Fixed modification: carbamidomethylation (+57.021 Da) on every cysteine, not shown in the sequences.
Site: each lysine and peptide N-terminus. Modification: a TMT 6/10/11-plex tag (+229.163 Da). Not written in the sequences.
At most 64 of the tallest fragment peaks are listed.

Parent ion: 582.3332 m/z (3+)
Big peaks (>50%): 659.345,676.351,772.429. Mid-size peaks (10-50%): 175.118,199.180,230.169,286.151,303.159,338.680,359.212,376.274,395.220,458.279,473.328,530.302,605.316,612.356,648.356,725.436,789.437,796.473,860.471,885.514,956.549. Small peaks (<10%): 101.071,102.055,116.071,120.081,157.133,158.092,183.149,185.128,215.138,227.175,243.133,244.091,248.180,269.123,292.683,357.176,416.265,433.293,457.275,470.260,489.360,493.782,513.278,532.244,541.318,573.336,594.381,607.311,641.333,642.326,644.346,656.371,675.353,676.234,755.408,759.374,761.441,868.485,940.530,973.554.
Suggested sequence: EVM(+15.99)ALALIENLQR
ID confidence: near certain, 99%
Modifications: oxidation on M3
Molecular formula: C73[13C]4H134N19[15N]O23S
Intensity explained: 80%
Cleavages seen: 10 of 12
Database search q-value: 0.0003
Stretches of unproven order: N10-Q12
What each peak is: 175.118 -> y1, 530.302 -> y4, 659.345 -> y5, 772.429 -> y6, 885.514 -> y7, 956.549 -> y8, 359.212 -> b1, 458.279 -> b2, 605.316 -> b3, 676.351 -> b4, 789.437 -> b5, 860.471 -> b6, 973.554 -> b7, 158.092 -> y1-NH3, 286.151 -> y2-NH3, 513.278 -> y4-NH3, 641.333 -> y5-H2O, 755.408 -> y6-NH3, 868.485 -> y7-NH3, 470.260 -> y8-NH3^2, 541.318 -> b3-CH4SO, 612.356 -> b4-CH4SO, 725.436 -> b5-CH4SO, 796.473 -> b6-CH4SO, 648.356 -> a4, 761.441 -> a5, 157.133 -> AL-CO internal, 185.128 -> AL internal, 199.180 -> LI-CO internal, 215.138 -> IE-CO internal, 227.175 -> LI internal, 243.133 -> IE internal, 244.091 -> EN internal, 357.176 -> IEN internal, 101.071 -> imm(Q), 102.055 -> imm(E), 230.169 -> cleaved tag

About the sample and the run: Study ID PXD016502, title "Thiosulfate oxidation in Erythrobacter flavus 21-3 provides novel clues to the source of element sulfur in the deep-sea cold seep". The biological material was derived from Qipengyuania flava. The study asks how the cold-seep bacterium Erythrobacter flavus 21-3, which lacks the Sox complex, oxidises thiosulfate and makes zero-valent sulfur. TMT proteomics compared cells grown in 2216E medium with or without 40 mM thiosulfate, harvested at 18 h and 36 h, in three biological replicates. Candidate genes were then tested with knockout mutants. Sample details: strain: 21-3; genome: CP032228; material: cells; genotype: wild type; medium: 2216E marine broth in artificial seawater. Digestion: trypsin. MS instrument: Q Exactive Plus | fragmentation: HCD.